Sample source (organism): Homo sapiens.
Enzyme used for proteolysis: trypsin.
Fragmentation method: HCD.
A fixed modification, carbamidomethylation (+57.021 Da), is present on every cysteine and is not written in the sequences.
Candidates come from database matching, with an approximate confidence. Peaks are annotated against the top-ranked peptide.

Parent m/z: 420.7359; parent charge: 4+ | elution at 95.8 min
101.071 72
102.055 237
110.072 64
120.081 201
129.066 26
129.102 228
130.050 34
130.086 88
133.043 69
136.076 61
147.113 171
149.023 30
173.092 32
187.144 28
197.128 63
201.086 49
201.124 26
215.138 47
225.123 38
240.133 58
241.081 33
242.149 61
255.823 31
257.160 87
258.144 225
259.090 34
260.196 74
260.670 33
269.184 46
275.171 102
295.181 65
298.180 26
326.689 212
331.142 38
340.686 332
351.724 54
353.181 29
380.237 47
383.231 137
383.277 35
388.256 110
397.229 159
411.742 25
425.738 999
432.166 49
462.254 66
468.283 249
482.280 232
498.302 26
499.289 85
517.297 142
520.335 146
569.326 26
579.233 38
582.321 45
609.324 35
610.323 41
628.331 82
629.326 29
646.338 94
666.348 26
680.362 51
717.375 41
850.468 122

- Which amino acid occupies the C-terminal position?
  Lysine, symbol K.

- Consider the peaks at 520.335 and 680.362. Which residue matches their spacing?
  Difference 160.027, in line with cysteine (C) with carbamidomethylation (residue mass 160.031).

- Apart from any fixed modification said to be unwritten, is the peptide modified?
  No.

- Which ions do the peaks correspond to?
  imm Q at 101.071 | imm E at 102.055 | imm H at 110.072 | y1-H2O at 129.102 | y1-NH3 at 130.086 | imm C(cam) at 133.043 | y1 at 147.113 | internal AE-CO at 173.092 | internal AE at 201.086 | internal EE-H2O at 241.081 | internal IQ at 242.149 | y2-H2O at 257.160 | y2-NH3 at 258.144 | internal EE at 259.090 | b4²⁺ at 260.670 | y2 at 275.171 | internal CLG at 331.142 | b5²⁺ at 340.686 | b3 at 383.277 | y3 at 388.256 | b6²⁺ at 397.229 | b7²⁺ at 425.738 | b8²⁺ at 482.280 | y4-H2O at 499.289 | y4 at 517.297 | b4 at 520.335 | b10²⁺ at 582.321 | y5-H2O at 628.331 | y5 at 646.338 | b5 at 680.362 | y6 at 717.375 | b7 at 850.468

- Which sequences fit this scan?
  RILHCLGLAEEIQK, probability 0.99